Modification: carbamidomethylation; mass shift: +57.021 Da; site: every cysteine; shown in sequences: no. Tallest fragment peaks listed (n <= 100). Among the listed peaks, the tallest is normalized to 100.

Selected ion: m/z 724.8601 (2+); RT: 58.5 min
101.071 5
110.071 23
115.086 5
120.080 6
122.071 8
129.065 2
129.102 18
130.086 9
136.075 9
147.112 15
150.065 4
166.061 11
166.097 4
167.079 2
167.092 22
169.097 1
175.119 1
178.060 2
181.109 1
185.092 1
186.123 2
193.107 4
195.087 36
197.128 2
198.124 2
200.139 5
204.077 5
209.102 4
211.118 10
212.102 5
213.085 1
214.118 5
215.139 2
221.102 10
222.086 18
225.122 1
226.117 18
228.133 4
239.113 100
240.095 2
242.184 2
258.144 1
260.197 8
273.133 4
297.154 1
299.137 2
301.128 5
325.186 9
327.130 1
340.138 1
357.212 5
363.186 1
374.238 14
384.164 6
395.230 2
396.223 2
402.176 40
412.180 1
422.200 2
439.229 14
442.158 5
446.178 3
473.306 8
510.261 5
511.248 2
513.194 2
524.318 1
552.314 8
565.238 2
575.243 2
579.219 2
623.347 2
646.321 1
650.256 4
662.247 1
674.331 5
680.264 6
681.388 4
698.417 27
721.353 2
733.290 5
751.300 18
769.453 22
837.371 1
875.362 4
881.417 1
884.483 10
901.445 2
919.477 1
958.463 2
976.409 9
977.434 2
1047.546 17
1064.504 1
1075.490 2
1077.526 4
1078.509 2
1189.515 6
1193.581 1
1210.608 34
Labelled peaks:
- b2, 239.113
- b3, 402.176
- y10, 1210.608
- y6, 698.417
- imm(H), 110.071
- y7, 769.453
- b6, 751.300
- y1-18, 129.102
- PQ internal, 226.117
- y9, 1047.546
- y1, 147.112
- PQVN internal, 439.229
- y3, 374.238
- y8, 884.483
- a2, 211.118
- b2-18, 221.102
- PQV internal, 325.186
- imm(Y), 136.075
- b8, 976.409
- y1-17, 130.086
- y2, 260.197
- y4, 473.306
- PQVNI internal, 552.314
- b5, 680.264
- b3-18, 384.164
- b10, 1189.515
- QV-28 internal, 200.139
- HY internal, 301.128
- imm(Q), 101.071
- y3-17, 357.212
- y11^2, 674.331
- VN internal, 214.118
- YYD internal, 442.158
- b6-18, 733.290
- y6-17, 681.388
- HY-28 internal, 273.133
- QV internal, 228.133
- VN-28 internal, 186.123
- YY-28 internal, 299.137
- b4, 565.238
- YYDA internal, 513.194
- HYYD internal, 579.219
- y2-18, 242.184
- PQ-28 internal, 198.124
- APQV internal, 396.223
- AP internal, 169.097
- DAPQ internal, 412.180
- y10-17, 1193.581
- APQ internal, 297.154
- b5-18, 662.247
- YY internal, 327.130
Assignment: THYYDAPQVNIK
P(correct): 99%
Close rivals: none
Formula: C66H97N17O20; Calculated monoisotopic mass: 1447.7096 Da; Error: -2.7 ppm; Bond coverage: 10 of 11; Order not shown by the fragments: P7-Q8

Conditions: The sample comes from Mytilus edulis. Experimental condition: material: digestive gland mitochondria; extract: phosphoprotein enrichment; treatment: hypoxia-reoxygenation (10 min anoxia, 15 min reoxygenation). Digestion: trypsin. Instrument used: Q Exactive.